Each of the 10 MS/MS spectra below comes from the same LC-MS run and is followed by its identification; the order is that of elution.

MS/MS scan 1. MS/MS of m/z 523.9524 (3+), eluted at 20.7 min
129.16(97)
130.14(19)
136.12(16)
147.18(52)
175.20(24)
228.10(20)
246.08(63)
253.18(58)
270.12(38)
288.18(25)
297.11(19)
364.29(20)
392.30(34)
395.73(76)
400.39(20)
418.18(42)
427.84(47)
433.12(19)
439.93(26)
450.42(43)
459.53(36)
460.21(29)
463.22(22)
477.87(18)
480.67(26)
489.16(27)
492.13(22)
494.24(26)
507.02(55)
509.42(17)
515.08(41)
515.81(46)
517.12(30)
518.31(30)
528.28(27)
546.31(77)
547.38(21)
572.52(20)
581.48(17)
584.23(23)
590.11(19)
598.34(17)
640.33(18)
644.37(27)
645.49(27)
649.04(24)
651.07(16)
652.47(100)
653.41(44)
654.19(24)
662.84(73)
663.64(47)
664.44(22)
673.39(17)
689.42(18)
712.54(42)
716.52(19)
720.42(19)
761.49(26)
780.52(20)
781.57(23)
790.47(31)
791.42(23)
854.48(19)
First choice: LRPGIDKHDYEVK (confidence 0.99)
PTMs: none; From protein: Translation initiation factor IF-3 (infC, B7KV98)
Identified fragments:
129.16(97) = y1-H2O
130.14(19) = unassigned
136.12(16) = imm(Y)
147.18(52) = y1
175.20(24) = unassigned
228.10(20) = unassigned
246.08(63) = unassigned
253.18(58) = b2-NH3
270.12(38) = b2 or y4²⁺
288.18(25) = unassigned
297.11(19) = unassigned
364.29(20) = unassigned
392.30(34) = unassigned
395.73(76) = y6²⁺
400.39(20) = unassigned
418.18(42) = unassigned
427.84(47) = unassigned
433.12(19) = unassigned
439.93(26) = unassigned
450.42(43) = unassigned
459.53(36) = b8²⁺
460.21(29) = unassigned
463.22(22) = unassigned
477.87(18) = unassigned
480.67(26) = unassigned
489.16(27) = unassigned
492.13(22) = unassigned
494.24(26) = unassigned
507.02(55) = unassigned
509.42(17) = a5
515.08(41) = unassigned
515.81(46) = unassigned
517.12(30) = b9²⁺ or y8²⁺
518.31(30) = p-H2O³⁺
528.28(27) = unassigned
546.31(77) = unassigned
547.38(21) = unassigned
572.52(20) = unassigned
581.48(17) = unassigned
584.23(23) = unassigned
590.11(19) = unassigned
598.34(17) = b10²⁺
640.33(18) = unassigned
644.37(27) = unassigned
645.49(27) = unassigned
649.04(24) = unassigned
651.07(16) = y11²⁺
652.47(100) = b6
653.41(44) = y5
654.19(24) = unassigned
662.84(73) = b11²⁺
663.64(47) = unassigned
664.44(22) = unassigned
673.39(17) = unassigned
689.42(18) = unassigned
712.54(42) = b12²⁺
716.52(19) = unassigned
720.42(19) = unassigned
761.49(26) = unassigned
780.52(20) = b7
781.57(23) = unassigned
790.47(31) = y6
791.42(23) = unassigned
854.48(19) = unassigned

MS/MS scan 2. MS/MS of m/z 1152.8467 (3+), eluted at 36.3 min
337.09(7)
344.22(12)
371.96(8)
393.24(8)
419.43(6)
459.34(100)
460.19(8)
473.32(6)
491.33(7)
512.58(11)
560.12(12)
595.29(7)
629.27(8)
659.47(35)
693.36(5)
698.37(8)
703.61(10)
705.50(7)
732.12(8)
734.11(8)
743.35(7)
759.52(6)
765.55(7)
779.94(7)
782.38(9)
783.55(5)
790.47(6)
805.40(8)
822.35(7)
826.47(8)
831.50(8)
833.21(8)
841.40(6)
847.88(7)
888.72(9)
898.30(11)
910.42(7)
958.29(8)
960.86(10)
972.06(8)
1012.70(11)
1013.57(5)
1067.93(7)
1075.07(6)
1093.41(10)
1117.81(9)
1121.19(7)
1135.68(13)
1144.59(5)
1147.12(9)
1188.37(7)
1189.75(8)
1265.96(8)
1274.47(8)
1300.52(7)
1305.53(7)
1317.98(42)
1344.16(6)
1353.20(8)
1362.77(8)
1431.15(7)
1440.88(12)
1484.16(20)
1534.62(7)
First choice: SGSGTTSSSASSSSTGSGSTMTTTGDGDC[+57.0215]VVTVPSKK (confidence 0.90)
PTMs: carbamidomethylation on C29; From protein: Glycosyl hydrolase (Mchl_2488, B7L0V9)
Identified fragments:
337.09(7) = unassigned
344.22(12) = y3-H2O
371.96(8) = unassigned
393.24(8) = unassigned
419.43(6) = unassigned
459.34(100) = y4
460.19(8) = y4+i
473.32(6) = b6-H2O
491.33(7) = b6
512.58(11) = unassigned
560.12(12) = b7-H2O
595.29(7) = y11²⁺
629.27(8) = unassigned
659.47(35) = y6
693.36(5) = unassigned
698.37(8) = unassigned
703.61(10) = unassigned
705.50(7) = unassigned
732.12(8) = unassigned
734.11(8) = unassigned
743.35(7) = unassigned
759.52(6) = unassigned
765.55(7) = unassigned
779.94(7) = unassigned
782.38(9) = y15²⁺
783.55(5) = unassigned
790.47(6) = unassigned
805.40(8) = b10-H2O
822.35(7) = b20-H2O²⁺
826.47(8) = unassigned
831.50(8) = b20²⁺
833.21(8) = y16²⁺
841.40(6) = unassigned
847.88(7) = unassigned
888.72(9) = unassigned
898.30(11) = y17²⁺
910.42(7) = b11
958.29(8) = unassigned
960.86(10) = y30³⁺
972.06(8) = unassigned
1012.70(11) = unassigned
1013.57(5) = unassigned
1067.93(7) = b25-H2O²⁺
1075.07(6) = unassigned
1093.41(10) = y22²⁺
1117.81(9) = unassigned
1121.19(7) = unassigned
1135.68(13) = unassigned
1144.59(5) = unassigned
1147.12(9) = p-H2O³⁺
1188.37(7) = unassigned
1189.75(8) = y11
1265.96(8) = unassigned
1274.47(8) = y26²⁺
1300.52(7) = b29²⁺
1305.53(7) = unassigned
1317.98(42) = y27²⁺
1344.16(6) = y28-H2O²⁺
1353.20(8) = y28²⁺
1362.77(8) = unassigned
1431.15(7) = y30-H2O²⁺
1440.88(12) = unassigned
1484.16(20) = y31²⁺
1534.62(7) = unassigned

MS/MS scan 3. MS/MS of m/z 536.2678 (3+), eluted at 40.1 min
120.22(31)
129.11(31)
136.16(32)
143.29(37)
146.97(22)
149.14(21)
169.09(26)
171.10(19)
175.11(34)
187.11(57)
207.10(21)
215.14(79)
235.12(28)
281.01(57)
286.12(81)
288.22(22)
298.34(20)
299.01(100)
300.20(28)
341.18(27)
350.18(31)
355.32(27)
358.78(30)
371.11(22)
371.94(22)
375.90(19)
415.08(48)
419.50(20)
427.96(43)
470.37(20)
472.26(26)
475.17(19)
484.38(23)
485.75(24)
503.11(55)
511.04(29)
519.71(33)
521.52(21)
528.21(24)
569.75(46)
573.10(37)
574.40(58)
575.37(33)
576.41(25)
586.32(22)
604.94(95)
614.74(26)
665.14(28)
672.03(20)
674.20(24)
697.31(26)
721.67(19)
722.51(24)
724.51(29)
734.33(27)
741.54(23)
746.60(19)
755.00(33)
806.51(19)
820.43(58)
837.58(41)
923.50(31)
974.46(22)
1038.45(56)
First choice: VDALAVAM[+15.9949]GTSHGAYK (confidence 0.99)
PTMs: oxidation on M8; From protein: Fructose-1,6-bisphosphate aldolase (fba, A0A1S1NYK5)
Identified fragments:
120.22(31) = unassigned
129.11(31) = y1-H2O
136.16(32) = imm(Y)
143.29(37) = unassigned
146.97(22) = unassigned
149.14(21) = unassigned
169.09(26) = unassigned
171.10(19) = unassigned
175.11(34) = unassigned
187.11(57) = a2
207.10(21) = unassigned
215.14(79) = b2
235.12(28) = unassigned
281.01(57) = unassigned
286.12(81) = b3
288.22(22) = y5²⁺
298.34(20) = unassigned
299.01(100) = unassigned
300.20(28) = unassigned
341.18(27) = unassigned
350.18(31) = unassigned
355.32(27) = unassigned
358.78(30) = unassigned
371.11(22) = unassigned
371.94(22) = unassigned
375.90(19) = unassigned
415.08(48) = unassigned
419.50(20) = unassigned
427.96(43) = unassigned
470.37(20) = b5
472.26(26) = unassigned
475.17(19) = unassigned
484.38(23) = y9²⁺
485.75(24) = unassigned
503.11(55) = unassigned
511.04(29) = unassigned
519.71(33) = y10²⁺
521.52(21) = unassigned
528.21(24) = unassigned
569.75(46) = y11²⁺
573.10(37) = unassigned
574.40(58) = unassigned
575.37(33) = y5
576.41(25) = unassigned
586.32(22) = unassigned
604.94(95) = y12²⁺
614.74(26) = unassigned
665.14(28) = unassigned
672.03(20) = unassigned
674.20(24) = unassigned
697.31(26) = y14²⁺
721.67(19) = unassigned
722.51(24) = unassigned
724.51(29) = unassigned
734.33(27) = unassigned
741.54(23) = unassigned
746.60(19) = unassigned
755.00(33) = unassigned
806.51(19) = unassigned
820.43(58) = y8
837.58(41) = unassigned
923.50(31) = unassigned
974.46(22) = unassigned
1038.45(56) = y10

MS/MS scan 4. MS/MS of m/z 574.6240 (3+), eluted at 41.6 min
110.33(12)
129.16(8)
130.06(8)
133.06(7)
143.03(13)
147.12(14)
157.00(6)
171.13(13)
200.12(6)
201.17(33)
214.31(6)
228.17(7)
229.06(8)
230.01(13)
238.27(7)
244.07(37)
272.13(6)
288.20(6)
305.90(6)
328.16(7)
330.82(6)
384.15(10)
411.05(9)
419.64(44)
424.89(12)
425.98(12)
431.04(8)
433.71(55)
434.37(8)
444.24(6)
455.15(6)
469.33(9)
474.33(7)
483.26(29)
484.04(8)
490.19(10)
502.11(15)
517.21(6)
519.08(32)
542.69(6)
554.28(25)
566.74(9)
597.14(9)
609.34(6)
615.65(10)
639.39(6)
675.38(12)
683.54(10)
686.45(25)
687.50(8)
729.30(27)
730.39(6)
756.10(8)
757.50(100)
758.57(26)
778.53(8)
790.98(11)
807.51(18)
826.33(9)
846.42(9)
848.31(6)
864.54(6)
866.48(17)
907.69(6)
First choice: DGRDVADHVAALTPER (confidence 0.99)
PTMs: none
Identified fragments:
110.33(12) = unassigned
129.16(8) = unassigned
130.06(8) = unassigned
133.06(7) = unassigned
143.03(13) = unassigned
147.12(14) = unassigned
157.00(6) = unassigned
171.13(13) = unassigned
200.12(6) = unassigned
201.17(33) = y3²⁺
214.31(6) = unassigned
228.17(7) = unassigned
229.06(8) = unassigned
230.01(13) = unassigned
238.27(7) = unassigned
244.07(37) = unassigned
272.13(6) = unassigned
288.20(6) = unassigned
305.90(6) = unassigned
328.16(7) = unassigned
330.82(6) = unassigned
384.15(10) = unassigned
411.05(9) = unassigned
419.64(44) = unassigned
424.89(12) = b8-H2O²⁺
425.98(12) = unassigned
431.04(8) = unassigned
433.71(55) = b8²⁺
434.37(8) = unassigned
444.24(6) = b4
455.15(6) = unassigned
469.33(9) = unassigned
474.33(7) = unassigned
483.26(29) = b9²⁺
484.04(8) = unassigned
490.19(10) = unassigned
502.11(15) = unassigned
517.21(6) = unassigned
519.08(32) = b10²⁺
542.69(6) = unassigned
554.28(25) = b11²⁺
566.74(9) = unassigned
597.14(9) = unassigned
609.34(6) = unassigned
615.65(10) = unassigned
639.39(6) = unassigned
675.38(12) = unassigned
683.54(10) = unassigned
686.45(25) = y6
687.50(8) = y6+i
729.30(27) = b7
730.39(6) = b7+i
756.10(8) = unassigned
757.50(100) = y7
758.57(26) = y7+i
778.53(8) = unassigned
790.98(11) = unassigned
807.51(18) = unassigned
826.33(9) = unassigned
846.42(9) = unassigned
848.31(6) = unassigned
864.54(6) = unassigned
866.48(17) = b8
907.69(6) = unassigned

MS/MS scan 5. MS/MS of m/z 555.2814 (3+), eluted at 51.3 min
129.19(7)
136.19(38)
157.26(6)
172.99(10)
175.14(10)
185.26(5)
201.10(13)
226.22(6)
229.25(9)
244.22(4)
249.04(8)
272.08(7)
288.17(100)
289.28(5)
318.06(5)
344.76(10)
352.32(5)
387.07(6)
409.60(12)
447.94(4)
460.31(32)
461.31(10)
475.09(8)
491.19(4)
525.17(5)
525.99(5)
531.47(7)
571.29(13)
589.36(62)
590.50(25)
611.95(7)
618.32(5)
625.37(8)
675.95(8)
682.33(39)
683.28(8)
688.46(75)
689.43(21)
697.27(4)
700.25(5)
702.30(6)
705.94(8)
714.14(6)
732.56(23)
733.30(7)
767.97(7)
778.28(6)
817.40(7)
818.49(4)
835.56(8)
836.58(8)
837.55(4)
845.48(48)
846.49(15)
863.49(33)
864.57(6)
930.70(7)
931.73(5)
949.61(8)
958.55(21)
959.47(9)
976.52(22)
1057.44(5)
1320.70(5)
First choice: EAIDRDYIVEGDLR (confidence 0.99)
PTMs: none; From protein: Small ribosomal subunit protein uS13 (rpsM, A9W4R8)
Identified fragments:
129.19(7) = unassigned
136.19(38) = imm(Y)
157.26(6) = unassigned
172.99(10) = a2
175.14(10) = y1
185.26(5) = unassigned
201.10(13) = b2
226.22(6) = unassigned
229.25(9) = unassigned
244.22(4) = unassigned
249.04(8) = unassigned
272.08(7) = unassigned
288.17(100) = y2
289.28(5) = unassigned
318.06(5) = unassigned
344.76(10) = y6²⁺
352.32(5) = unassigned
387.07(6) = unassigned
409.60(12) = unassigned
447.94(4) = unassigned
460.31(32) = y4
461.31(10) = y4+i
475.09(8) = unassigned
491.19(4) = unassigned
525.17(5) = unassigned
525.99(5) = unassigned
531.47(7) = unassigned
571.29(13) = y5-H2O
589.36(62) = y5
590.50(25) = y5+i
611.95(7) = unassigned
618.32(5) = y10²⁺
625.37(8) = unassigned
675.95(8) = y11²⁺
682.33(39) = b6-H2O
683.28(8) = b6-H2O+i
688.46(75) = y6
689.43(21) = y6+i
697.27(4) = unassigned
700.25(5) = b6
702.30(6) = unassigned
705.94(8) = unassigned
714.14(6) = unassigned
732.56(23) = y12²⁺
733.30(7) = unassigned
767.97(7) = y13²⁺
778.28(6) = unassigned
817.40(7) = unassigned
818.49(4) = unassigned
835.56(8) = unassigned
836.58(8) = unassigned
837.55(4) = unassigned
845.48(48) = unassigned
846.49(15) = unassigned
863.49(33) = b7
864.57(6) = b7+i
930.70(7) = unassigned
931.73(5) = unassigned
949.61(8) = unassigned
958.55(21) = b8-H2O
959.47(9) = b8-H2O+i
976.52(22) = b8
1057.44(5) = unassigned
1320.70(5) = unassigned

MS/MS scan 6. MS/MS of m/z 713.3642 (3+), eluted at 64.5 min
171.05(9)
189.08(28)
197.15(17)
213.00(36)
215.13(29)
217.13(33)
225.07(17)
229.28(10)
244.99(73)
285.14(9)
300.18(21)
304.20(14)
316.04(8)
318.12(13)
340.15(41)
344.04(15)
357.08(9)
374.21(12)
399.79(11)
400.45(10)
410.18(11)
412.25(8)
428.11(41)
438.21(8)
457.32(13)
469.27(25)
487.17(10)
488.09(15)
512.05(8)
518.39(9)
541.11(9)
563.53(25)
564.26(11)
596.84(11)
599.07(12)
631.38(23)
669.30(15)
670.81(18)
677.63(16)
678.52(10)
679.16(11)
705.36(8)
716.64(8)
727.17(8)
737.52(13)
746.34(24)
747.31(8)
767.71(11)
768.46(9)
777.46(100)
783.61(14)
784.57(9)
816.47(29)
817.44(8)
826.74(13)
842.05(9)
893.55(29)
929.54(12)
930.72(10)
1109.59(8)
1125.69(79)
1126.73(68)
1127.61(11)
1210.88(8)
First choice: ELDEVPDSGAPVIFSAHGVAK (confidence 0.90)
PTMs: none; From protein: 4-hydroxy-3-methylbut-2-enyl diphosphate reductase (ispH, A0A1P8QTY5)
Identified fragments:
171.05(9) = unassigned
189.08(28) = unassigned
197.15(17) = unassigned
213.00(36) = unassigned
215.13(29) = a2
217.13(33) = unassigned
225.07(17) = b2-H2O
229.28(10) = unassigned
244.99(73) = unassigned
285.14(9) = unassigned
300.18(21) = y3-NH3
304.20(14) = unassigned
316.04(8) = unassigned
318.12(13) = unassigned
340.15(41) = b3-H2O
344.04(15) = unassigned
357.08(9) = unassigned
374.21(12) = y4
399.79(11) = unassigned
400.45(10) = unassigned
410.18(11) = unassigned
412.25(8) = unassigned
428.11(41) = unassigned
438.21(8) = unassigned
457.32(13) = unassigned
469.27(25) = b4-H2O
487.17(10) = b4
488.09(15) = unassigned
512.05(8) = unassigned
518.39(9) = unassigned
541.11(9) = unassigned
563.53(25) = y11²⁺
564.26(11) = y6-H2O
596.84(11) = unassigned
599.07(12) = y12²⁺
631.38(23) = unassigned
669.30(15) = y7
670.81(18) = y14²⁺ or y20³⁺
677.63(16) = unassigned
678.52(10) = unassigned
679.16(11) = unassigned
705.36(8) = unassigned
716.64(8) = unassigned
727.17(8) = unassigned
737.52(13) = unassigned
746.34(24) = unassigned
747.31(8) = unassigned
767.71(11) = unassigned
768.46(9) = unassigned
777.46(100) = unassigned
783.61(14) = unassigned
784.57(9) = unassigned
816.47(29) = y8
817.44(8) = y8+i
826.74(13) = y17²⁺
842.05(9) = unassigned
893.55(29) = unassigned
929.54(12) = y9
930.72(10) = unassigned
1109.59(8) = unassigned
1125.69(79) = y11
1126.73(68) = y11+i
1127.61(11) = unassigned
1210.88(8) = unassigned

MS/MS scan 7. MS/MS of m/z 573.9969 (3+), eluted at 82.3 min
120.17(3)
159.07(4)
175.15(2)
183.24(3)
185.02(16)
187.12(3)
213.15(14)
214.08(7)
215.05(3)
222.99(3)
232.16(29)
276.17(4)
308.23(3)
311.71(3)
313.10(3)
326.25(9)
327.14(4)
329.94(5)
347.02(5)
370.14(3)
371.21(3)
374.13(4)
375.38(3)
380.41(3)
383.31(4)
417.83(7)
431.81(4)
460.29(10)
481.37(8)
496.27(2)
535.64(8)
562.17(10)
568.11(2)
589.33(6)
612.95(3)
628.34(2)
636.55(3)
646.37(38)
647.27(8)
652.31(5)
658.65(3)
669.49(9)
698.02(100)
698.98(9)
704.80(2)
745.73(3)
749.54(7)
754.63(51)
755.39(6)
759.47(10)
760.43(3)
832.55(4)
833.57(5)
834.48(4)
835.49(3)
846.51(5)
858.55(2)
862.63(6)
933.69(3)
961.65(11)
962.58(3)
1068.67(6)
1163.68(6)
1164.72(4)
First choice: DPLGIRPLVLGELDGR (confidence 0.99)
PTMs: none; From protein: Amidophosphoribosyltransferase (purF, A0A1S1P706)
Identified fragments:
120.17(3) = unassigned
159.07(4) = unassigned
175.15(2) = y1
183.24(3) = unassigned
185.02(16) = a2
187.12(3) = unassigned
213.15(14) = b2
214.08(7) = unassigned
215.05(3) = unassigned
222.99(3) = unassigned
232.16(29) = y2
276.17(4) = unassigned
308.23(3) = b3-H2O
311.71(3) = unassigned
313.10(3) = unassigned
326.25(9) = b3
327.14(4) = unassigned
329.94(5) = unassigned
347.02(5) = unassigned
370.14(3) = unassigned
371.21(3) = unassigned
374.13(4) = unassigned
375.38(3) = b7²⁺
380.41(3) = unassigned
383.31(4) = b4
417.83(7) = unassigned
431.81(4) = b8²⁺
460.29(10) = y4
481.37(8) = b9²⁺
496.27(2) = b5
535.64(8) = unassigned
562.17(10) = unassigned
568.11(2) = unassigned
589.33(6) = y5
612.95(3) = y11²⁺
628.34(2) = y6-H2O
636.55(3) = unassigned
646.37(38) = y6
647.27(8) = y6+i
652.31(5) = unassigned
658.65(3) = unassigned
669.49(9) = y12²⁺
698.02(100) = y13²⁺
698.98(9) = unassigned
704.80(2) = unassigned
745.73(3) = unassigned
749.54(7) = b7
754.63(51) = y14²⁺
755.39(6) = unassigned
759.47(10) = y7
760.43(3) = y7+i
832.55(4) = unassigned
833.57(5) = unassigned
834.48(4) = unassigned
835.49(3) = unassigned
846.51(5) = unassigned
858.55(2) = y8
862.63(6) = b8
933.69(3) = unassigned
961.65(11) = b9
962.58(3) = b9+i
1068.67(6) = y10
1163.68(6) = unassigned
1164.72(4) = unassigned

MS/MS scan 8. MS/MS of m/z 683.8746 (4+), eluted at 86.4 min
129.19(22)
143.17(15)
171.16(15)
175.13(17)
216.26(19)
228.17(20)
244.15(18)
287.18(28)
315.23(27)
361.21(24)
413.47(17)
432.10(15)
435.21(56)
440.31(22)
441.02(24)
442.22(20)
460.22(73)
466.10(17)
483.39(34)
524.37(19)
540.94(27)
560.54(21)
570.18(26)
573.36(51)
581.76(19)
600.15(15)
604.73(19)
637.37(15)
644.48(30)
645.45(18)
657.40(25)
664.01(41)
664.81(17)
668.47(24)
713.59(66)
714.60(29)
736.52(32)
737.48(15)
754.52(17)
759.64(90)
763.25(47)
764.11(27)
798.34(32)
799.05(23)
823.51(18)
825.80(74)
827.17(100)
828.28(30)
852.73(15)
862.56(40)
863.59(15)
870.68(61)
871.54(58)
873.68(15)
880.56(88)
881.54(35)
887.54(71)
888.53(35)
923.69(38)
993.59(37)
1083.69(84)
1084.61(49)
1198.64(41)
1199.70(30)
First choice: LSAHDLVSGISGAVVKDPVQDAIVWR (confidence 0.99)
PTMs: none
Identified fragments:
129.19(22) = unassigned
143.17(15) = unassigned
171.16(15) = unassigned
175.13(17) = y1
216.26(19) = unassigned
228.17(20) = unassigned
244.15(18) = a3
287.18(28) = y4²⁺
315.23(27) = unassigned
361.21(24) = y2
413.47(17) = unassigned
432.10(15) = unassigned
435.21(56) = unassigned
440.31(22) = unassigned
441.02(24) = b9²⁺
442.22(20) = unassigned
460.22(73) = y3
466.10(17) = unassigned
483.39(34) = unassigned
524.37(19) = b5
540.94(27) = b11²⁺
560.54(21) = unassigned
570.18(26) = unassigned
573.36(51) = y4
581.76(19) = unassigned
600.15(15) = y10²⁺
604.73(19) = unassigned
637.37(15) = b6
644.48(30) = y5
645.45(18) = unassigned
657.40(25) = unassigned
664.01(41) = y11²⁺
664.81(17) = unassigned
668.47(24) = unassigned
713.59(66) = y12²⁺
714.60(29) = unassigned
736.52(32) = b7
737.48(15) = b7+i
754.52(17) = unassigned
759.64(90) = unassigned
763.25(47) = y13²⁺
764.11(27) = unassigned
798.34(32) = y14²⁺
799.05(23) = unassigned
823.51(18) = b8
825.80(74) = b17²⁺
827.17(100) = y15²⁺
828.28(30) = unassigned
852.73(15) = unassigned
862.56(40) = b9-H2O
863.59(15) = b9-H2O+i
870.68(61) = y16²⁺
871.54(58) = unassigned
873.68(15) = unassigned
880.56(88) = b9
881.54(35) = b9+i
887.54(71) = y7
888.53(35) = y7+i
923.69(38) = b19²⁺
993.59(37) = b10
1083.69(84) = y9
1084.61(49) = y9+i
1198.64(41) = y10
1199.70(30) = y10+i

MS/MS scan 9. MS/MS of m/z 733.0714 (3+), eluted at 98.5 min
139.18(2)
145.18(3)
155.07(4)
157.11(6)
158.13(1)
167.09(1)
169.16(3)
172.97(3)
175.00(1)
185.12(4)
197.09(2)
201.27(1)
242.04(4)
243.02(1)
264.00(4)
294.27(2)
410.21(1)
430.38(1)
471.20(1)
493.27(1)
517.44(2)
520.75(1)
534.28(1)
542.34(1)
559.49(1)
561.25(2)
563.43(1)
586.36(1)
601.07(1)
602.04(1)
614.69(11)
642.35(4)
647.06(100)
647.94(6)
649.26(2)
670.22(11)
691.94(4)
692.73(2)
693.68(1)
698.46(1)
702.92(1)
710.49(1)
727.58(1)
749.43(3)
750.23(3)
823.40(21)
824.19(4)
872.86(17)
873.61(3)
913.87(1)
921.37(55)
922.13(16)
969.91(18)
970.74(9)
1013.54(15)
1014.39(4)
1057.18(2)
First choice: ATSPPVFDVLAVLGRDEALAR (confidence 0.99)
PTMs: none; From protein: Glutamate--tRNA ligase 1 (gltX1, A9W910)
Identified fragments:
139.18(2) = unassigned
145.18(3) = a2
155.07(4) = b2-H2O
157.11(6) = y1-H2O
158.13(1) = unassigned
167.09(1) = unassigned
169.16(3) = unassigned
172.97(3) = b2
175.00(1) = unassigned
185.12(4) = unassigned
197.09(2) = unassigned
201.27(1) = unassigned
242.04(4) = b3-H2O
243.02(1) = unassigned
264.00(4) = unassigned
294.27(2) = unassigned
410.21(1) = unassigned
430.38(1) = unassigned
471.20(1) = unassigned
493.27(1) = unassigned
517.44(2) = unassigned
520.75(1) = unassigned
534.28(1) = unassigned
542.34(1) = unassigned
559.49(1) = unassigned
561.25(2) = unassigned
563.43(1) = unassigned
586.36(1) = unassigned
601.07(1) = unassigned
602.04(1) = unassigned
614.69(11) = y17³⁺
642.35(4) = y12²⁺
647.06(100) = b13-H2O²⁺ or y18³⁺
647.94(6) = unassigned
649.26(2) = unassigned
670.22(11) = unassigned
691.94(4) = y13²⁺
692.73(2) = unassigned
693.68(1) = unassigned
698.46(1) = unassigned
702.92(1) = unassigned
710.49(1) = unassigned
727.58(1) = unassigned
749.43(3) = y14²⁺
750.23(3) = unassigned
823.40(21) = y15²⁺
824.19(4) = unassigned
872.86(17) = y16²⁺
873.61(3) = unassigned
913.87(1) = unassigned
921.37(55) = y17²⁺
922.13(16) = unassigned
969.91(18) = y18²⁺
970.74(9) = unassigned
1013.54(15) = y19²⁺
1014.39(4) = unassigned
1057.18(2) = unassigned

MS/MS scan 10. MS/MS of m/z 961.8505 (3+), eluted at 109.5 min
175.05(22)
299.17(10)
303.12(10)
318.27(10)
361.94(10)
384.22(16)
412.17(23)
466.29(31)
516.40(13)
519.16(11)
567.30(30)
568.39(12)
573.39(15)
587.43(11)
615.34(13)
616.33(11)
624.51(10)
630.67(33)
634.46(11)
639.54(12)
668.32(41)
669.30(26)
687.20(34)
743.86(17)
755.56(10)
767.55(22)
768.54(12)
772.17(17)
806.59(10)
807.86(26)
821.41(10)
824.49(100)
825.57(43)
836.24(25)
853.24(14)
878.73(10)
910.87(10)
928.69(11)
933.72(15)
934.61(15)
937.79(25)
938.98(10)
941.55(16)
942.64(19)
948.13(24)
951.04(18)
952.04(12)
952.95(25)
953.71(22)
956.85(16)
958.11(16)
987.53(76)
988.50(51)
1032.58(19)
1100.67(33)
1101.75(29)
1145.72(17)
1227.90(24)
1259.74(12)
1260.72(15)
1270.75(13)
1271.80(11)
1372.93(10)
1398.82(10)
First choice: GGAGFGSVAASGLIGGLIGAGLLYGVTTYQR (confidence 0.99)
PTMs: none
Identified fragments:
175.05(22) = y1
299.17(10) = unassigned
303.12(10) = y2
318.27(10) = unassigned
361.94(10) = unassigned
384.22(16) = y6²⁺
412.17(23) = unassigned
466.29(31) = y3
516.40(13) = unassigned
519.16(11) = unassigned
567.30(30) = y4
568.39(12) = y4+i
573.39(15) = unassigned
587.43(11) = unassigned
615.34(13) = b8-H2O
616.33(11) = unassigned
624.51(10) = unassigned
630.67(33) = b16²⁺
634.46(11) = unassigned
639.54(12) = unassigned
668.32(41) = y5
669.30(26) = unassigned
687.20(34) = b17²⁺
743.86(17) = unassigned
755.56(10) = unassigned
767.55(22) = y6
768.54(12) = y6+i
772.17(17) = b19²⁺
806.59(10) = unassigned
807.86(26) = unassigned
821.41(10) = unassigned
824.49(100) = y7
825.57(43) = y7+i
836.24(25) = b21²⁺
853.24(14) = unassigned
878.73(10) = unassigned
910.87(10) = unassigned
928.69(11) = unassigned
933.72(15) = unassigned
934.61(15) = unassigned
937.79(25) = unassigned
938.98(10) = unassigned
941.55(16) = unassigned
942.64(19) = unassigned
948.13(24) = unassigned
951.04(18) = unassigned
952.04(12) = unassigned
952.95(25) = unassigned
953.71(22) = unassigned
956.85(16) = unassigned
958.11(16) = unassigned
987.53(76) = y8
988.50(51) = y8+i
1032.58(19) = b13
1100.67(33) = y9
1101.75(29) = y9+i
1145.72(17) = b14
1227.90(24) = unassigned
1259.74(12) = b16
1260.72(15) = unassigned
1270.75(13) = y11
1271.80(11) = y11+i
1372.93(10) = unassigned
1398.82(10) = y13

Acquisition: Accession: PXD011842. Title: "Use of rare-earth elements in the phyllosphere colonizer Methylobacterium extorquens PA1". Sampled organism(s): Methylorubrum extorquens PA1. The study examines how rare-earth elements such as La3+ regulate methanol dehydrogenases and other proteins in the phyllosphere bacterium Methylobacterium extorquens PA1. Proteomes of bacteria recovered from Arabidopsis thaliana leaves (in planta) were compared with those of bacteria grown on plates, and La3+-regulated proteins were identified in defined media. Sample details: strain: PA1; material: bacterial cells. Digestion was done with trypsin. Instrument: Orbitrap Fusion; fragmentation: HCD. Low-resolution MS/MS; allow 0.5 m/z on fragment masses.